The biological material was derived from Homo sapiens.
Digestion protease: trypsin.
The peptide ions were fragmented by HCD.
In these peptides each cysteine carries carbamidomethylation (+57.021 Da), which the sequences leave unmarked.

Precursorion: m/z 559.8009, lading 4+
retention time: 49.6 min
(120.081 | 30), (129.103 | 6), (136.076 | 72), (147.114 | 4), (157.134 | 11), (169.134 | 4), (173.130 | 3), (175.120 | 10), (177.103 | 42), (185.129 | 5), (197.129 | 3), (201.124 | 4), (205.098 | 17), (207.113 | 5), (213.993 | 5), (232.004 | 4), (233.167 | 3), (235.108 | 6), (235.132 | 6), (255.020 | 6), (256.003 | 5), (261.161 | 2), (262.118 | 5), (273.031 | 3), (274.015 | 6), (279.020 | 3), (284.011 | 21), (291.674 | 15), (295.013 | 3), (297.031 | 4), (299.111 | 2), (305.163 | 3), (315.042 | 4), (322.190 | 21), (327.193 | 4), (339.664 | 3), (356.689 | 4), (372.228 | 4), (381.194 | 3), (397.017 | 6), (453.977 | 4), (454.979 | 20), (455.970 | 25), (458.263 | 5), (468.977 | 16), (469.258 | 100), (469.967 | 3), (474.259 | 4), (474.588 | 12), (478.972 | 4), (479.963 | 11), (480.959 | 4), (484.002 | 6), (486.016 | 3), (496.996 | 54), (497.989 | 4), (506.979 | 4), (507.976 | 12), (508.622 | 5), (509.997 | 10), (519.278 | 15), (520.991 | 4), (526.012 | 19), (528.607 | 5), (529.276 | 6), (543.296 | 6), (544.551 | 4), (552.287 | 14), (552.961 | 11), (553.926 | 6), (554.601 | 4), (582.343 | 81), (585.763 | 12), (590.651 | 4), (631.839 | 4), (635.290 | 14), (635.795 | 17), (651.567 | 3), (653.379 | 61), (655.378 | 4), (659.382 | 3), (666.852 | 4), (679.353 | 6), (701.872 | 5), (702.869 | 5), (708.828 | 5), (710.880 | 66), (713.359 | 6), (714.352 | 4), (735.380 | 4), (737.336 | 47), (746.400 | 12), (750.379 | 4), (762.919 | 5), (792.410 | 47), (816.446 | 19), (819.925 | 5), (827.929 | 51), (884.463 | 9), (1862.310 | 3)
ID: KKDPNEPQ(deam)KPVSAYALFFR
Posterior probability: 85%
Other candidates: KKDPN(deam)EPQKPVSAYALFFR [15%]
Modified residues: deamidation on Q8
Elemental formula: C104H158N26O29
Precursor error: +2.5 ppm
Backbone bonds with an ion: 10 of 18
Order taken from the database: P4-E6, P7-V11, S12-A13
Peaks accounted for for the leading candidate:
mz,ion
469.26,y3
582.34,y4
136.08,Y immonium
710.88,b13++
653.38,y5
827.93,b15++
792.41,b14++
120.08,F immonium
322.19,y2
816.45,y6
291.67,y4++
552.29,b15+++
157.13,AL-CO internal
175.12,y1
884.46,b16++
129.10,b2++
235.11,AY internal
235.13,y3++
207.11,AY-CO internal
528.61,b14+++
185.13,AL internal
762.92,y13++
701.87,b13-H2O++
372.23,b3
327.19,y5++
666.85,b12-NH3++
474.26,b13+++
169.13,PV-CO internal
631.84,b11++
356.69,b6++
305.16,y2-NH3
233.17,LF-CO internal
197.13,PV internal
261.16,LF internal